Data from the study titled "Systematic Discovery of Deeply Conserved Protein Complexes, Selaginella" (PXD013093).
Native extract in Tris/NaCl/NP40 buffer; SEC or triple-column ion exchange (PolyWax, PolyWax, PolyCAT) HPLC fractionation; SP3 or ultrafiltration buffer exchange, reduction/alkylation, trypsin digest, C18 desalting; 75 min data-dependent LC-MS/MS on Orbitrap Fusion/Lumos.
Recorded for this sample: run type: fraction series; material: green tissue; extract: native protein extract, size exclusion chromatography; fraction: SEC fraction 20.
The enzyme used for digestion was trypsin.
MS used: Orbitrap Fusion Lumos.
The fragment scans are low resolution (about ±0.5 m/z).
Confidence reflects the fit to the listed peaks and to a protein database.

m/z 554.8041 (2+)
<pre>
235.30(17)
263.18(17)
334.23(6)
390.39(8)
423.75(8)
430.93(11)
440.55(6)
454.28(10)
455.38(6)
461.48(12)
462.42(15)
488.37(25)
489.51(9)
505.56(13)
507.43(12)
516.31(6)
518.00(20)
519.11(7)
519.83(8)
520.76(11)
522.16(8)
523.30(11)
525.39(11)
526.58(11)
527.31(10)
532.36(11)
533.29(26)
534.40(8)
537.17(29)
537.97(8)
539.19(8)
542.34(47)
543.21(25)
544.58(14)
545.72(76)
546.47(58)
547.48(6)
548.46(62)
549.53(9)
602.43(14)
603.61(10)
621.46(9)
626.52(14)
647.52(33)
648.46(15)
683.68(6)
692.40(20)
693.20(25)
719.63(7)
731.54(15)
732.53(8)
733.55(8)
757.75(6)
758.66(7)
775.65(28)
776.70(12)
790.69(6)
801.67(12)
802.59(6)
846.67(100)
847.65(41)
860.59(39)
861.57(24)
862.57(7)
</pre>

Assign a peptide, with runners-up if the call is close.
VYAQVSAAATK, 99%

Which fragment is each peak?
235.30	a2
263.18	b2
334.23	b3
390.39	y4
461.48	y5
462.42	b4
505.56	y10++
545.72	precursor-H2O++
548.46	y6
549.53	y6 13C
647.52	y7
719.63	b7
758.66	y8-NH3
775.65	y8
776.70	y8 13C
790.69	b8
846.67	y9
847.65	y9 13C

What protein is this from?
Multiple inositol polyphosphate phosphatase 1 (SELMODRAFT_182070, D8SRG2), residues 221 to 231; the same sequence is also encoded elsewhere (other genes: 1).